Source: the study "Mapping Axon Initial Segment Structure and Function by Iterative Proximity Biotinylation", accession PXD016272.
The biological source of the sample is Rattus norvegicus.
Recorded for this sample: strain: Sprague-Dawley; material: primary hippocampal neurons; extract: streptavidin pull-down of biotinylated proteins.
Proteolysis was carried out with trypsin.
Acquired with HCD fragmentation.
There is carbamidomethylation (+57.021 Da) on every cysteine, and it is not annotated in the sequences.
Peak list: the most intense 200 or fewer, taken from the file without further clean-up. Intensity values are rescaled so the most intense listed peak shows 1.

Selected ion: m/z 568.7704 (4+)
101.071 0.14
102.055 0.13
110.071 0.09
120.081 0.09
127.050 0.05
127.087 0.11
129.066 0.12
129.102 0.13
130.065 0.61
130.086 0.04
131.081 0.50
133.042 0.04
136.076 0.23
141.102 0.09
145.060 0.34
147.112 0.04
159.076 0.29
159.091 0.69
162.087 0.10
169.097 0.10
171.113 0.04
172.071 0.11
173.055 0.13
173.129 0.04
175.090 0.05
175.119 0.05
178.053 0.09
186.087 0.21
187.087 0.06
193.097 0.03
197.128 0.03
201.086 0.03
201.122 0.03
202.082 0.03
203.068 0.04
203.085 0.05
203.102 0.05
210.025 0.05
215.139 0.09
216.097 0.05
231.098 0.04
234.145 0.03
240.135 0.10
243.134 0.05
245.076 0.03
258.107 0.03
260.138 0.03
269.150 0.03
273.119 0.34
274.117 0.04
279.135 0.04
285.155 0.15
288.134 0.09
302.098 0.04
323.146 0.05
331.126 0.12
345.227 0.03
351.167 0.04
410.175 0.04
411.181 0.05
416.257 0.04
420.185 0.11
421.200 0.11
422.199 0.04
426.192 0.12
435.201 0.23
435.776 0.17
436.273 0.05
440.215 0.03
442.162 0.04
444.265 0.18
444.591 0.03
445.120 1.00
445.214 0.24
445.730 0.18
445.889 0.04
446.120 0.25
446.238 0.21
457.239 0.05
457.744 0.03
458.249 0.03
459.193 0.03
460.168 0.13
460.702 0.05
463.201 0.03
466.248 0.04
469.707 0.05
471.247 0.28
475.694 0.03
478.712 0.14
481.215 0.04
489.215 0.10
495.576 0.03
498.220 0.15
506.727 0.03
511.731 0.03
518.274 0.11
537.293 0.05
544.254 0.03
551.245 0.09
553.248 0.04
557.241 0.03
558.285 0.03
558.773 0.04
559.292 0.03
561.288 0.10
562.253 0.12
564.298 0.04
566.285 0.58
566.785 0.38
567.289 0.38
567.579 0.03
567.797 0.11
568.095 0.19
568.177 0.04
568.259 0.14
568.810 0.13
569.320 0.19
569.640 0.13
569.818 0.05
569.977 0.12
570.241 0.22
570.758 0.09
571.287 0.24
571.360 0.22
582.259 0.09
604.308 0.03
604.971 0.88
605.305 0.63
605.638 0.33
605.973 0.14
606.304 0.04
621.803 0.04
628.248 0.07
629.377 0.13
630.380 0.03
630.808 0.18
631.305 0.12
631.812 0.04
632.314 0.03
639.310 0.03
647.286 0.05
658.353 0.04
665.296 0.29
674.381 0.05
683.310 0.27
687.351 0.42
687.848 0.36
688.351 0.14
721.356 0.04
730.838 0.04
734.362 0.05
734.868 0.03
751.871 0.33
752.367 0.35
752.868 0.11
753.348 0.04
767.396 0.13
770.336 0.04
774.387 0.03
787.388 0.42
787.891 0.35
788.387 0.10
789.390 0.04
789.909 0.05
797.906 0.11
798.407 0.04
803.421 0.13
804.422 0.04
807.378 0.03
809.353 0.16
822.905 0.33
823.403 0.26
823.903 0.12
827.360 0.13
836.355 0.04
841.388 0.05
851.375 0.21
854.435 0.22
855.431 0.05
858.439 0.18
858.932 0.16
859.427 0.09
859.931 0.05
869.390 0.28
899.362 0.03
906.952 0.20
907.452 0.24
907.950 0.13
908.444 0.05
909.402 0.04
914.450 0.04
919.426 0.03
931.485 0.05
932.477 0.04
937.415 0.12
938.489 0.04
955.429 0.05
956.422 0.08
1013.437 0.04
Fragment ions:
m/z 466.248: y(4)
m/z 537.293: y(5)
m/z 269.150: y(5)++
m/z 566.285: y(10)++
m/z 630.808: y(11)++
m/z 687.351: y(12)++
m/z 751.871: y(13)++
m/z 787.388: y(14)++
m/z 822.905: y(15)++
m/z 858.439: y(16)++
m/z 906.952: y(17)++
m/z 604.971: y(17)+++
m/z 159.076: b(2)
m/z 216.097: b(3)
m/z 331.126: b(4)
m/z 460.168: b(5)
m/z 628.248: b(7)
m/z 770.336: b(9)
m/z 899.362: b(10)
m/z 621.803: y(11)-H2O++
m/z 442.162: b(5)-H2O
m/z 131.081: a(2)
m/z 240.135: internal PAA
m/z 302.098: internal GDE
m/z 440.215: internal PAAAE
m/z 102.055: imm E
m/z 110.071: imm H
m/z 566.785: y(10)++ 13C
m/z 567.289: y(10)++ 13C2
m/z 605.305: y(17)+++ 13C
m/z 605.638: y(17)+++ 13C2
m/z 605.973: y(17)+++ 13C3
m/z 631.305: y(11)++ 13C
m/z 631.812: y(11)++ 13C2
m/z 632.314: y(11)++ 13C3
m/z 687.848: y(12)++ 13C
m/z 688.351: y(12)++ 13C2
m/z 752.367: y(13)++ 13C
m/z 752.868: y(13)++ 13C2
m/z 787.891: y(14)++ 13C
m/z 788.387: y(14)++ 13C2
m/z 823.403: y(15)++ 13C
m/z 823.903: y(15)++ 13C2
m/z 907.452: y(17)++ 13C
m/z 907.950: y(17)++ 13C2
m/z 908.444: y(17)++ 13C3
ID: SAGDEPAAAELEPRPEDAGHRP (0.99)
Modified residues: none; Precursor mass error: +0.4 ppm; Cleavages seen: 13 of 21; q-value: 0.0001; Protein: Anoctamin (Ano8, A0A8I6GCQ3); Measured neutral mass: 2271.052 Da